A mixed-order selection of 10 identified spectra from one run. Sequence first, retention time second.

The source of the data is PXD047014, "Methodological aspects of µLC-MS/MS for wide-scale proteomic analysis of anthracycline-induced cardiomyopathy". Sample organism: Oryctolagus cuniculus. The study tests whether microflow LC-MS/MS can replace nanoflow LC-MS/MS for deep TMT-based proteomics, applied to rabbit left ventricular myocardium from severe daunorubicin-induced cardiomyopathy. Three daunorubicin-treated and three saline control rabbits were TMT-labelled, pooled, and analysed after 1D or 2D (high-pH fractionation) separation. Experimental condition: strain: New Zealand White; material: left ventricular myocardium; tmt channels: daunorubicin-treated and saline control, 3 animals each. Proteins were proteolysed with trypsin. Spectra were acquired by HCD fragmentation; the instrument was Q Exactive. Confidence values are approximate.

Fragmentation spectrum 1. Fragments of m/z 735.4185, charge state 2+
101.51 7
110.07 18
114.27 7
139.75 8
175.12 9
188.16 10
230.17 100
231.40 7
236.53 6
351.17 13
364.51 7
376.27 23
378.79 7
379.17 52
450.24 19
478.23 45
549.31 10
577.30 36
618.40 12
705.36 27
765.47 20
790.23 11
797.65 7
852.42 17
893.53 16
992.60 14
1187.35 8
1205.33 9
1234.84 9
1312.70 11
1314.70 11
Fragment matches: 376.27 (y1 +K[+229.1629]), 618.40 (y3 +LE), 765.47 (y4 +F), 893.53 (y5 +Q), 992.60 (y6 +V), 379.17 (b1 +[+229.1629]-C[+45.9877]), 478.23 (b2 +V), 577.30 (b3 +V), 705.36 (b4 +Q), 852.42 (b5 +F), 351.17 (a1), 450.24 (a2), 549.31 (a3), 230.17 (tag ion)
Best candidate: [+229.1629]-C[+45.9877]VVQFLEK[+229.1629]
Confidence: very high, 99%
tR = 82.0 min

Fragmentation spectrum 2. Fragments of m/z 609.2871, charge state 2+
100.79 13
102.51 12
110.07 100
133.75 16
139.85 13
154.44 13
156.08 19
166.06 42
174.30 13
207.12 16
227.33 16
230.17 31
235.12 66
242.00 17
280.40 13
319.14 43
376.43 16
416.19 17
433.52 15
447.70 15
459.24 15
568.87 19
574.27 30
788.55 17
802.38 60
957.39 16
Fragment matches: 319.14 (y2 +HY), 416.19 (y3 +P), 459.24 (b3 +[+229.1629]-GGD), 574.27 (b4 +D), 802.38 (b6 +LD), 110.07 (immonium H), 230.17 (tag ion)
Best candidate: [+229.1629]-GGDDLDPHY
Confidence: very high, 98%
tR = 38.4 min

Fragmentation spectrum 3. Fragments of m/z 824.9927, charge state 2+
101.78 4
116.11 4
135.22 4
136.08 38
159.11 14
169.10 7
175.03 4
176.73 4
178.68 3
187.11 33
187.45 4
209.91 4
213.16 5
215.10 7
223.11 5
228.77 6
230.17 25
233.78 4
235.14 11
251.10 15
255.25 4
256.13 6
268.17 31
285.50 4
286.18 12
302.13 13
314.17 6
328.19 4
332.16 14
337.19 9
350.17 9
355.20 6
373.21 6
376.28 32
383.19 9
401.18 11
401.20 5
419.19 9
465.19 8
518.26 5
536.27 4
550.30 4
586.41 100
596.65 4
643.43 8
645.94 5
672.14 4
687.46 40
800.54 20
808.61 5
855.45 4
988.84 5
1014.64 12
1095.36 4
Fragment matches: 376.28 (y1 +K[+229.1629]), 586.41 (y3 +PL), 687.46 (y4 +T), 800.54 (y5 +I), 1014.64 (y7 +DV), 187.11 (b2 +VS), 286.18 (b3 +V), 536.27 (b5 +YS), 169.10 (b2-H2O), 268.17 (b3-H2O), 518.26 (b5-H2O), 159.11 (a2), 213.16 (int. VI), 215.10 (int. VD), 223.11 (int. YS-CO), 251.10 (int. YS), 302.13 (int. SVD), 314.17 (int. VDV), 328.19 (int. DVI), 332.16 (int. SVY-H2O), 350.17 (int. SVY), 401.20 (int. SVDV), 465.19 (int. YSVD), 136.08 (immonium Y), 230.17 (tag ion)
Best candidate: VSVYSVDVITPLK[+229.1629]
Confidence: high, 95%
tR = 74.2 min

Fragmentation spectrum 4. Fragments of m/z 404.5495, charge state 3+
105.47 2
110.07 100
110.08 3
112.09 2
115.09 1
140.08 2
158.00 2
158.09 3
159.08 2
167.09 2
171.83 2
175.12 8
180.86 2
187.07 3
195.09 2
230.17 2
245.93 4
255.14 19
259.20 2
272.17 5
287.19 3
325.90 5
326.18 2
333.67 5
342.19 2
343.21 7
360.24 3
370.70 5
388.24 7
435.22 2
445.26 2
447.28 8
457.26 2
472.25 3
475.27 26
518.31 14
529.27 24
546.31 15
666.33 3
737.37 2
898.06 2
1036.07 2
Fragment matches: 175.12 (y1 +R), 272.17 (y2 +P), 343.21 (y3 +A), 472.25 (y4 +E), 529.27 (y5 +G), 666.33 (y6 +H), 333.67 (y6++), 737.37 (y7 +A), 287.19 (b1 +[+229.1629]-G), 388.24 (b2 +T), 475.27 (b3 +S), 546.31 (b4 +A), 342.19 (b5++ +H), 370.70 (b6++ +G), 435.22 (b7++ +E), 158.09 (y1-NH3), 255.14 (y2-NH3), 326.18 (y3-NH3), 457.26 (b3-H2O), 259.20 (a1), 360.24 (a2), 447.28 (a3), 518.31 (a4), 159.08 (int. SA), 167.09 (int. HG-CO), 187.07 (int. GE), 195.09 (int. HG), 110.07 (immonium H), 112.09 (immonium R-NH3), 230.17 (tag ion)
Best candidate: [+229.1629]-GTSAHGEAPR
Confidence: very high, 99%
tR = 10.7 min

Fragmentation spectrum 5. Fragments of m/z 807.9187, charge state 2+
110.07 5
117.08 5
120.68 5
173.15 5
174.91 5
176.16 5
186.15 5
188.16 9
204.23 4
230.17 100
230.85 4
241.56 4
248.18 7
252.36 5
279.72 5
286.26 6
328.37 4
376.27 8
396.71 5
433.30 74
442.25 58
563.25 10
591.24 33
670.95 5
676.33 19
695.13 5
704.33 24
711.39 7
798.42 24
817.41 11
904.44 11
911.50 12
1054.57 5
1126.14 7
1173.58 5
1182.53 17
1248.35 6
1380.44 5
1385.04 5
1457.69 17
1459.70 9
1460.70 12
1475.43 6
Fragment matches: 376.27 (y1 +K[+229.1629]), 433.30 (y2 +G), 711.39 (y4 +YD), 798.42 (y5 +S), 911.50 (y6 +I), 1173.58 (y8 +C[+45.9877]I), 442.25 (b2 +[+229.1629]-PD), 591.24 (b3 +C[+45.9877]), 704.33 (b4 +I), 817.41 (b5 +I), 904.44 (b6 +S), 1182.53 (b8 +YD), 563.25 (a3), 676.33 (a4), 230.17 (tag ion)
Best candidate: [+229.1629]-PDC[+45.9877]IISYDGK[+229.1629]
Confidence: very high, 99%
tR = 69.9 min

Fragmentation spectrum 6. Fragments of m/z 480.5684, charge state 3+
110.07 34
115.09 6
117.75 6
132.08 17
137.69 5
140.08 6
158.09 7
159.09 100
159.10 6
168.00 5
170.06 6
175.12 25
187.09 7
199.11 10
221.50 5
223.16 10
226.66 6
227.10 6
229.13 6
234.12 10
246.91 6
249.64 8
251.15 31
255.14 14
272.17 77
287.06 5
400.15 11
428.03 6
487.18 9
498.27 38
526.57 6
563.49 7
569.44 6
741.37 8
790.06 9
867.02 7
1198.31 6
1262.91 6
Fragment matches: 175.12 (y1 +R), 272.17 (y2 +P), 498.27 (y4 +PE), 249.64 (y4++), 741.37 (y6 +GW), 251.15 (b2 +LH), 400.15 (b3 +C[+45.9877]), 487.18 (b4 +S), 158.09 (y1-NH3), 255.14 (y2-NH3), 223.16 (a2), 199.11 (int. PE-CO), 227.10 (int. PE), 287.06 (int. HC[+45.9877]), 110.07 (immonium H), 159.09 (immonium W)
Best candidate: LHC[+45.9877]SVIGWPEPR
Confidence: very high, 99%
tR = 64.9 min

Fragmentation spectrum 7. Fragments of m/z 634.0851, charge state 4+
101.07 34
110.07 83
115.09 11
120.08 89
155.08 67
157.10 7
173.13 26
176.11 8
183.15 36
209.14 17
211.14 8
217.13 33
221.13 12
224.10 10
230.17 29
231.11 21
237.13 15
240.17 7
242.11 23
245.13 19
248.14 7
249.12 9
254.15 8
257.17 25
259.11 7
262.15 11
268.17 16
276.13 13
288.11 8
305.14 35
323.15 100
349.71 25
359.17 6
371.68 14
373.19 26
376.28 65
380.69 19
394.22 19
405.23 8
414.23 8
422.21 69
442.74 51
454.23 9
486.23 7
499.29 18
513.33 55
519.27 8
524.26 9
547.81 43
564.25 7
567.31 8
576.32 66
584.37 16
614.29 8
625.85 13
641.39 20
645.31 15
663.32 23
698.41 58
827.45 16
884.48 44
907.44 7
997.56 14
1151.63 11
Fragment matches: 376.28 (y1 +K[+229.1629]), 513.33 (y2 +H), 257.17 (y2++), 584.37 (y3 +A), 641.39 (y4 +G), 698.41 (y5 +G), 349.71 (y5++), 827.45 (y6 +E), 414.23 (y6++), 884.48 (y7 +G), 442.74 (y7++), 997.56 (y8 +L), 499.29 (y8++), 547.81 (y9++ +P), 1151.63 (y10 +G), 576.32 (y10++), 625.85 (y11++ +V), 323.15 (b3 +GQH), 422.21 (b4 +V), 519.27 (b5 +P), 663.32 (b7 +GS), 380.69 (b8++ +P), 907.44 (b9 +F), 454.23 (b9++), 405.23 (y6-H2O++), 567.31 (y10-H2O++), 305.14 (b3-H2O), 645.31 (b7-H2O), 371.68 (b8-H2O++), 394.22 (a4), 155.08 (int. PG), 157.10 (int. VG), 183.15 (int. PL-CO), 209.14 (int. HV-CO), 211.14 (int. PL), 217.13 (int. PF-CO), 221.13 (int. FT-CO), 224.10 (int. PGS-H2O), 231.11 (int. FT-H2O), 237.13 (int. HV), 242.11 (int. PGS), 245.13 (int. PF), 248.14 (int. FQ-CO), 249.12 (int. FT), 254.15 (int. VPG), 268.17 (int. GPL), 276.13 (int. FQ), 373.19 (int. PFQ), 486.23 (int. PGSPF), 614.29 (int. PGSPFQ), 101.07 (immonium Q), 110.07 (immonium H), 120.08 (immonium F), 230.17 (tag ion)
Best candidate: GQHVPGSPFQFTVGPLGEGGAHK[+229.1629]
Confidence: very high, 99%
tR = 66.4 min

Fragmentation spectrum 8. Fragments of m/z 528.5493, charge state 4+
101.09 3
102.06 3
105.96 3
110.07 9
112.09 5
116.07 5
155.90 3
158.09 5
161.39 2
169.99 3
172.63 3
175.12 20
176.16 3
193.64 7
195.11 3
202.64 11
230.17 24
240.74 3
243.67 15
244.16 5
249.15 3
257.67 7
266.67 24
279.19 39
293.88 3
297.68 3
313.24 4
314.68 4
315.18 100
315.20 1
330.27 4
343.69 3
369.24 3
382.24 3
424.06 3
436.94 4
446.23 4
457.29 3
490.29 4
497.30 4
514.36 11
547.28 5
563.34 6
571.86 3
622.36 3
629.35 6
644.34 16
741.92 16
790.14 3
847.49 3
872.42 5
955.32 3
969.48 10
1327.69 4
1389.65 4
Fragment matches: 175.12 (y1 +R), 446.23 (y4 +AAE), 547.28 (y5 +T), 644.34 (y6 +P), 872.42 (y8 +PM), 969.48 (y9 +P), 741.92 (y12++ +GVK[+229.1629]), 193.64 (b1++ +[+229.1629]-R), 257.67 (b2++ +Q), 629.35 (b3 +N[+0.9840]), 315.18 (b3++), 343.69 (b4++ +G), 571.86 (b6++ +VK[+229.1629]), 158.09 (y1-NH3), 497.30 (b2-NH3), 249.15 (b2-NH3++), 563.34 (b6-NH3++), 195.11 (int. PP), 514.36 (int. GVK[+229.1629]), 102.06 (immonium E), 112.09 (immonium R-NH3), 230.17 (tag ion)
Best candidate: [+229.1629]-RQN[+0.9840]GVK[+229.1629]PPMPTAAER
Confidence: very high, 99%
tR = 41.0 min

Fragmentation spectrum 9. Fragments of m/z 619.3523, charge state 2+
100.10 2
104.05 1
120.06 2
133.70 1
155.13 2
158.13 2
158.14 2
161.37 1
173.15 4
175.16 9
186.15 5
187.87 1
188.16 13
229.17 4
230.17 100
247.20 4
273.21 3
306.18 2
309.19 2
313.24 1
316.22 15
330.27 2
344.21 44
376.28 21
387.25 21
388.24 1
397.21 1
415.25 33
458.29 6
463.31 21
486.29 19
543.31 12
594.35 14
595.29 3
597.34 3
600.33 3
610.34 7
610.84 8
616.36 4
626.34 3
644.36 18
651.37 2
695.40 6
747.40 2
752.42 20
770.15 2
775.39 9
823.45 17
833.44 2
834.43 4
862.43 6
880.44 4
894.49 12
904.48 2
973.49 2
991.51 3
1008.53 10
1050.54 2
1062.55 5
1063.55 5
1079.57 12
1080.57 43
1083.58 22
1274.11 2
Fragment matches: 376.28 (y1 +K[+229.1629]), 463.31 (y2 +S), 594.35 (y3 +M), 695.40 (y4 +T), 752.42 (y5 +G), 823.45 (y6 +A), 894.49 (y7 +A), 344.21 (b1 +[+229.1629]-N), 415.25 (b2 +A), 486.29 (b3 +A), 543.31 (b4 +G), 644.36 (b5 +T), 775.39 (b6 +M), 862.43 (b7 +S), 626.34 (b5-H2O), 316.22 (a1), 387.25 (a2), 458.29 (a3), 616.36 (a5), 747.40 (a6), 834.43 (a7), 610.34 (precursor-H2O++), 610.84 (precursor-NH3++), 104.05 (immonium M), 230.17 (tag ion)
Best candidate: [+229.1629]-NAAGTMSK[+229.1629]
Confidence: very high, 99%
tR = 31.3 min

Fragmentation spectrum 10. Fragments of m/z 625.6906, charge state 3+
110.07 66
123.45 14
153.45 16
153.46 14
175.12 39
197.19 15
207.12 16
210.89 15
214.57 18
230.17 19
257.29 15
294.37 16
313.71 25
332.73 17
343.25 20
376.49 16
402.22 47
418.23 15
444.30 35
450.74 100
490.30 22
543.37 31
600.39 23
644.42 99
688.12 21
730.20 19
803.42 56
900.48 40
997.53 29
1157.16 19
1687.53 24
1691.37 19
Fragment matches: 175.12 (y1 +R), 490.30 (y4 +TTL), 803.42 (y7 +PTD), 402.22 (y7++), 900.48 (y8 +P), 450.74 (y8++), 997.53 (y9 +P), 343.25 (b1 +[+229.1629]-L), 444.30 (b2 +T), 543.37 (b3 +V), 644.42 (b4 +T), 110.07 (immonium H), 230.17 (tag ion)
Best candidate: [+229.1629]-LTVTPHPPPTDTTLR
Confidence: very high, 99%
tR = 53.6 min